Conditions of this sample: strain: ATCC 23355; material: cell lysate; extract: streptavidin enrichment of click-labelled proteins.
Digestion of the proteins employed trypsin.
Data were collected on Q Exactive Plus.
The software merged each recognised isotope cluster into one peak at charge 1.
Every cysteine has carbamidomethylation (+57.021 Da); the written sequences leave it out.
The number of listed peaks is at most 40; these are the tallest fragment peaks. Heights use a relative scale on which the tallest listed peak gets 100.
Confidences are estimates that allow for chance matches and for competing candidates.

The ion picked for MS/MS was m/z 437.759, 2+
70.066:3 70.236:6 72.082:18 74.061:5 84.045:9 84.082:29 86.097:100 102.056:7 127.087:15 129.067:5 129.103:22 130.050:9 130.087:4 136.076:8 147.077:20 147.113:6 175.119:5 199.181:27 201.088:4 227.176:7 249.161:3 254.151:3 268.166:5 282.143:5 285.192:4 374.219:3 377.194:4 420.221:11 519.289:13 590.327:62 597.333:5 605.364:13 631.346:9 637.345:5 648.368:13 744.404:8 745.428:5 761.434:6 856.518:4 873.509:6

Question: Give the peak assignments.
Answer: y1 +K = 147.113 | y4 +TDR = 519.289 | y5 +A = 590.327 | y6 +K(carb) = 761.434 | b2 +IK(carb) = 285.192 | y1-H2O = 129.103 | y1-NH3 = 130.087 | y6-NH3 = 744.404 | b2-NH3 = 268.166 | imm(T) = 74.061 | imm(K-NH3) = 84.082 | imm(L/I) = 86.097

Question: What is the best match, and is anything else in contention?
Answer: IK(carb)ATDRK
Chance of being right: 90%
Close rivals: none found

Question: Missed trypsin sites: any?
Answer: 1, after R6.